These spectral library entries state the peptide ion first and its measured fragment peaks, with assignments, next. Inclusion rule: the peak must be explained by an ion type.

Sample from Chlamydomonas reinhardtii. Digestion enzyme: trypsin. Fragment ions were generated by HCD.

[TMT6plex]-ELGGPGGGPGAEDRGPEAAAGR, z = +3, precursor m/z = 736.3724
112.087	29	immonium R-NH3
158.092	24	y1-NH3+
175.118	58	y1+
226.118	30	int(PGA)
230.169	100	tag ion
331.217	37	a1+
359.211	40	b1+
442.737	26	y9++
445.251	19	y5+
472.296	15	b2+
500.250	16	y10++
529.316	13	b3+
586.336	41	b4+
671.344	17	y7+
677.327	13	y14++
728.366	39	y8+
797.434	17	b7+
854.454	37	b8+
868.409	19	y20++
924.945	22	y21++
Confidence: 0.99